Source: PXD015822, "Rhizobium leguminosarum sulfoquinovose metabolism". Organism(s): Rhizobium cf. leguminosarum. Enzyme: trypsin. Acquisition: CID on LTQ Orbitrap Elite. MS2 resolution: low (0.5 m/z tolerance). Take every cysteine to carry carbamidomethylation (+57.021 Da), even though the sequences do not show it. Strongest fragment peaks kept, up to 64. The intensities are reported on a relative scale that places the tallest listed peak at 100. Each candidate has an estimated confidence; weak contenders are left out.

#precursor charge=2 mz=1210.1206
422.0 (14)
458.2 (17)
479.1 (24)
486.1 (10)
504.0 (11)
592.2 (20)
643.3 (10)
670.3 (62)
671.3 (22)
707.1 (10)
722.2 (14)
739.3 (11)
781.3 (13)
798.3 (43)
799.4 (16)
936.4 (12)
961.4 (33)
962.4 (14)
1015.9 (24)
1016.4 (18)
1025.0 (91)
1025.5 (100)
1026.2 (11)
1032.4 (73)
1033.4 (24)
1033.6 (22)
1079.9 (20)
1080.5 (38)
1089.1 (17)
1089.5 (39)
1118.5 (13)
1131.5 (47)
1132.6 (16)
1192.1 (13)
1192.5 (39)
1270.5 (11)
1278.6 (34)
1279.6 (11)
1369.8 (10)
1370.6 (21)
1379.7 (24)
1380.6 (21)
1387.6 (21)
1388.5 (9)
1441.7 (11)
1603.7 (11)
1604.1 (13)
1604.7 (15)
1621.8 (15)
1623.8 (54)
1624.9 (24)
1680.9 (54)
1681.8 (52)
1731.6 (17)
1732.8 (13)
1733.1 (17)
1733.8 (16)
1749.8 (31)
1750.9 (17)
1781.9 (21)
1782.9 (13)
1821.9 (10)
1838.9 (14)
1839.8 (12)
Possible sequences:
* NQQPLGTGPFTFVAYQPDAVIR, probability 99%
Formula: C111H167N29O32; Mass error: -2.7 ppm; Bond coverage: 14 of 21; Precursor neutral mass: 2418.227 Da; Order taken from the database: N1-Q2, P4-L5, P9-F10, P17-D18, A19-R22
Assignments: y(19)++ = 1025.5; y(9) = 1032.4; y(6) = 670.3; y(15) = 1680.9; y(14) = 1623.8; y(15) isotope = 1681.8; y(10) = 1131.5; y(7) = 798.3; y(20)++ = 1089.5; y(11) = 1278.6; y(8) = 961.4; b(16) = 1749.8; y(14) isotope = 1624.9; y(12) = 1379.7; y(9) isotope = 1033.4; y(6) isotope = 671.3; y(12) isotope = 1380.6; b(13) = 1387.6; b(13)-NH3 = 1370.6; y(16) = 1781.9; b(16) isotope = 1750.9; y(4) = 458.2; y(10) isotope = 1132.6; y(7) isotope = 799.4; b(15) = 1621.8; b(15)-NH3 = 1604.7; y(17) = 1838.9; b(7)-NH3 = 722.2; y(8) isotope = 962.4; y(7)-NH3 = 781.3; y(16) isotope = 1782.9; y(17) isotope = 1839.8; b(15)-H2O = 1603.7; b(12)-H2O = 1270.5; b(14)-NH3 = 1441.7; y(11) isotope = 1279.6; b(7) = 739.3; y(17)-NH3 = 1821.9; b(13) isotope = 1388.5